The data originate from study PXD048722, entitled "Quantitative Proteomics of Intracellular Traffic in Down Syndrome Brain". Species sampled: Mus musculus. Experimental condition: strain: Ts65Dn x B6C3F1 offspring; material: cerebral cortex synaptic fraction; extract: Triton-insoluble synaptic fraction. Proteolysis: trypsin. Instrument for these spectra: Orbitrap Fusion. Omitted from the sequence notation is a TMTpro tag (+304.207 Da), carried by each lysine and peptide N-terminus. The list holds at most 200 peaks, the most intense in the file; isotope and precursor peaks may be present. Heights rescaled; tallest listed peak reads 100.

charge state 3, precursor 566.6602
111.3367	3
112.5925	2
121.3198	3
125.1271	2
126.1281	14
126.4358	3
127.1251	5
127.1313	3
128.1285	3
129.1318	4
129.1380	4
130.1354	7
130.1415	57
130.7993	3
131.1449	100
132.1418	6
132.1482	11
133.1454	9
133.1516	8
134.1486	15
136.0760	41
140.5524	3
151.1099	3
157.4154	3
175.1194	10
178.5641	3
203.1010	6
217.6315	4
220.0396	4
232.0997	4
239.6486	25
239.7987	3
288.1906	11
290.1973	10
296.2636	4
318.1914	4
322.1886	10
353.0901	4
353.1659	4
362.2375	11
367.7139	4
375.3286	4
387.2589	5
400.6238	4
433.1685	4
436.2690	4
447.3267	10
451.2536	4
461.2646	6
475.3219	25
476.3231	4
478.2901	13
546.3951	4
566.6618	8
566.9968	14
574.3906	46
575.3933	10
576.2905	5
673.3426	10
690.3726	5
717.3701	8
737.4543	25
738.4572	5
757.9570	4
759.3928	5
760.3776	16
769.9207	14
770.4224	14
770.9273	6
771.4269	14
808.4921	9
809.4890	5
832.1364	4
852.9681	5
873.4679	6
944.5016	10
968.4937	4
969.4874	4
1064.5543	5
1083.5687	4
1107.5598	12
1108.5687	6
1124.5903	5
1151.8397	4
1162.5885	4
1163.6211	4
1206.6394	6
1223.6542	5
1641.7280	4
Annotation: 175.1194 = y(1) +R, 322.1886 = y(2) +F, 478.2901 = y(3) +R, 239.6486 = y(3)^2, 690.3726 = y(5) +PD, 1124.5903 = y(9), 1223.6542 = y(10) +V, 362.2375 = b(1) +G, 475.3219 = b(2) +I, 574.3906 = b(3) +V, 737.4543 = b(4) +Y, 808.4921 = b(5) +A, 461.2646 = y(3)-NH3, 576.2905 = y(4)-NH3, 673.3426 = y(5)-NH3, 759.3928 = y(6)-H2O, 760.3776 = y(6)-NH3, 873.4679 = y(7)-NH3, 944.5016 = y(8)-NH3, 1107.5598 = y(9)-NH3, 1206.6394 = y(10)-NH3, 447.3267 = a(2), 546.3951 = a(3), 566.6618 = precursor^3, 136.0760 = immonium Y, 126.1281 = reporter, 127.1251 = reporter, 127.1313 = reporter, 128.1285 = reporter, 129.1318 = reporter, 129.1380 = reporter, 130.1354 = reporter, 130.1415 = reporter, 131.1449 = reporter, 132.1418 = reporter, 132.1482 = reporter, 133.1454 = reporter, 133.1516 = reporter, 134.1486 = reporter, 476.3231 = b(2)+i, 566.9968 = precursor^3+i, 575.3933 = b(3)+i, 738.4572 = b(4)+i, 809.4890 = b(5)+i, 1108.5687 = y(9)-NH3+i
Potential peptides: {"GIVYAISPDRFR": "99%"}
Modified residues: only the fixed ones
Formula: C72[13C]7H125N19[15N]2O20
Calculated monoisotopic mass: 1696.9585 Da
Precursor error: +0.1 ppm
Intensity explained: 74%
Bonds covered: 9 of 11
Source protein: Serine/threonine-protein kinase DCLK1 (Dclk1, Q9JLM8)
Protein positions: 71-82
Taxon: Mus musculus
Residues the ladder does not order: I6-S7, P8-D9